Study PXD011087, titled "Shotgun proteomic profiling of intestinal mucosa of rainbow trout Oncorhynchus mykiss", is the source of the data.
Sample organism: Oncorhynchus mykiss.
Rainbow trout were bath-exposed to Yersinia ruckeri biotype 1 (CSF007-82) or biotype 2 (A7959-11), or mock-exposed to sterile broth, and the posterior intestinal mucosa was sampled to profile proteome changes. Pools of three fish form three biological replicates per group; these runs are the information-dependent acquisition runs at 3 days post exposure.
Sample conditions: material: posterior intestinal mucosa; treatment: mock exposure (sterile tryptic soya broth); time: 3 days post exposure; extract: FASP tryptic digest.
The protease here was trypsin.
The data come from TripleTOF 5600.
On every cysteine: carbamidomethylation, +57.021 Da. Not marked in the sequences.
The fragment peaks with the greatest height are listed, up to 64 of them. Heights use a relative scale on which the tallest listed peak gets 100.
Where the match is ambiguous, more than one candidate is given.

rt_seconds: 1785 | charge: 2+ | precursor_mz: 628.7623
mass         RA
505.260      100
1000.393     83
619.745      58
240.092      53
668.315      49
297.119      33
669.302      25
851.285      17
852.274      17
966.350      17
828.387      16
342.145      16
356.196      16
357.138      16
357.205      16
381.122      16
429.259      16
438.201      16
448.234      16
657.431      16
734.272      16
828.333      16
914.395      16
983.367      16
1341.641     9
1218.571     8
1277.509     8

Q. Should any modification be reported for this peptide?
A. The answer is no.

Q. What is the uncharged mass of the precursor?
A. The neutral mass is 1255.510 Da, from (m/z − 1.00728) × 2.

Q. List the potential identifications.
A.
- QQGDCYGCLR (prob. 0.99)

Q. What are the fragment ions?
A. 505.26 (y4), 1000.39 (y8), 619.75 (p-H2O(2+)), 668.32 (y5), 297.12 (b3-NH3), 381.12 (internal CYG), 448.23 (y3), 828.33 (y6), 983.37 (y8-NH3)

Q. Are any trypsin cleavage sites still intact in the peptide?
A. No missed cleavages.